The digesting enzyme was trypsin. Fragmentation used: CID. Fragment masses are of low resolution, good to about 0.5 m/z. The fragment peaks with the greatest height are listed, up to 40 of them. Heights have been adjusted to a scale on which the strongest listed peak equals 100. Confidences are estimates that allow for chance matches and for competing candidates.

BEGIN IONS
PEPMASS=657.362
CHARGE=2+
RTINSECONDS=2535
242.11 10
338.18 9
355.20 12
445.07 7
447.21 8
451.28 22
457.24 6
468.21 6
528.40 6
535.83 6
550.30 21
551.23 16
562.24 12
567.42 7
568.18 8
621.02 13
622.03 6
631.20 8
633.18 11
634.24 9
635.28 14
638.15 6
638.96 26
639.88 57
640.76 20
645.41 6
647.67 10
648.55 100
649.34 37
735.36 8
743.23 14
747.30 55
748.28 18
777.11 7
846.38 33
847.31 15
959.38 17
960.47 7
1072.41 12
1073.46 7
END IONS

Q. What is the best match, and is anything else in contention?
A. QLLLVNADGTNR - 99%

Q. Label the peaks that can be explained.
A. 242.11 is b2; 338.18 is b3-NH3; 355.20 is b3; 447.21 is y4; 451.28 is b4-NH3; 468.21 is b4; 550.30 is b5-NH3; 562.24 is y5; 567.42 is b5; 633.18 is y6; 648.55 is precursor-H2O(2+); 735.36 is b7-NH3; 747.30 is y7; 748.28 is y7 iso1; 846.38 is y8; 847.31 is y8 iso1; 959.38 is y9; 960.47 is y9 iso1; 1072.41 is y10; 1073.46 is y10 iso1

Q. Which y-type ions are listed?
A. y4, y5, y6, y7, y8, y9 and y10.

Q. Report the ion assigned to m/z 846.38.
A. The ion y8 accounts for m/z 846.38: the last 8 residues (VNADGTNR), charge 1+.

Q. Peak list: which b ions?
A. b2, b3, b4 and b5.

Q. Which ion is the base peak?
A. The signal at m/z 648.55 is annotated precursor-H2O(2+): the whole peptide after loss of water.